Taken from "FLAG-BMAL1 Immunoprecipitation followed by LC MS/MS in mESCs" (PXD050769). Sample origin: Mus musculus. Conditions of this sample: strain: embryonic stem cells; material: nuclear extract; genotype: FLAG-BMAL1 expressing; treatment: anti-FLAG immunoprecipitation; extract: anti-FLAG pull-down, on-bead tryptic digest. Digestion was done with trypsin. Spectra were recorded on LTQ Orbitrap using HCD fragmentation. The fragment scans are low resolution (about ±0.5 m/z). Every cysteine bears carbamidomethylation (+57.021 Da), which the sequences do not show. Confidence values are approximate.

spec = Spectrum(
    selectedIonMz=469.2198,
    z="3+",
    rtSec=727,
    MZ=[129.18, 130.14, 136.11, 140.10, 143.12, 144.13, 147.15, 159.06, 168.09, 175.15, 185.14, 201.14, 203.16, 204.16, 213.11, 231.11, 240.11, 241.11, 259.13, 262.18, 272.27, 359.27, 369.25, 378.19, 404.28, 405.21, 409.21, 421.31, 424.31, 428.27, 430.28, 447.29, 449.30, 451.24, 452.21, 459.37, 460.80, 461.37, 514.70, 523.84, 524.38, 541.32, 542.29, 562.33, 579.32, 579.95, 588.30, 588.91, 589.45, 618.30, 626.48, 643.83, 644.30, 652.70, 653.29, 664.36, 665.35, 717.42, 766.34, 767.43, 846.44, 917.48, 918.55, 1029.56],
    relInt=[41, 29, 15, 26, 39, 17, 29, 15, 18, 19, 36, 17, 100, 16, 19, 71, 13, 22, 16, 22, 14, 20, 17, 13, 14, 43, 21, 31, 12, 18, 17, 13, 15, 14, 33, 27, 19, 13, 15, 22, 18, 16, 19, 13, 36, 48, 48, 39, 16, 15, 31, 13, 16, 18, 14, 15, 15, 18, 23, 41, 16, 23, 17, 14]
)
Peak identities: 147.15 y1+ +K | 618.30 y5+ | 717.42 y6+ +V | 359.27 y6++ | 240.11 y6+++ | 846.44 y7+ +E | 917.48 y8+ +A | 459.37 y8++ | 523.84 y9++ +E | 588.30 y10++ +E | 652.70 y11++ +E | 231.11 b2+ +TE | 129.18 y1-H2O+ | 259.13 y2-NH3+ | 213.11 b2-H2O+ | 542.29 b5-H2O+ | 203.16 a2+ | 918.55 y8+ isotope
Peptide candidates:
1. TEEEAEVREGEK | 0.99
PTMs: none
Mass error: +0.5 ppm
Backbone bonds with an ion: 8 of 11
Source protein: Pinin (Pnn, O35691)
Protein positions: 365-376
Protein's organism: Mus musculus